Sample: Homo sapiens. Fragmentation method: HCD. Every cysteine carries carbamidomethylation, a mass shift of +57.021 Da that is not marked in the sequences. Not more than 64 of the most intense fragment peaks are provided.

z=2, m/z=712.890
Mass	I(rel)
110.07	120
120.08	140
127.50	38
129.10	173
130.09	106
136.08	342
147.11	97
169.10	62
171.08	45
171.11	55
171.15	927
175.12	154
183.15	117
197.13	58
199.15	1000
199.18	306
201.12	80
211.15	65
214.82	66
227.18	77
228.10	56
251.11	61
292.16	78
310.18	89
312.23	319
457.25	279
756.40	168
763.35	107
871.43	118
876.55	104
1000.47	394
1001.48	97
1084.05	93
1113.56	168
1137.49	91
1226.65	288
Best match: VVLLEDGIEFYK
Assignment confidence: very strong
Modifications: none; Calculated mass: 1423.7599 Da; Bond coverage: 8 of 11; Organism: Homo sapiens; Stretches of unproven order: G7-E9
Annotation:
ion	m/z
y_1	147.11
y_2	310.18
y_3	457.25
y_6	756.40
y_7	871.43
y_8	1000.47
y_9	1113.56
y_10	1226.65
b_2	199.15
b_3	312.23
y_1-H2O	129.10
y_1-NH3	130.09
a_2	171.15
GI internal	171.11
LL-CO internal	199.18
LL internal	227.18
imm(F)	120.08
imm(Y)	136.08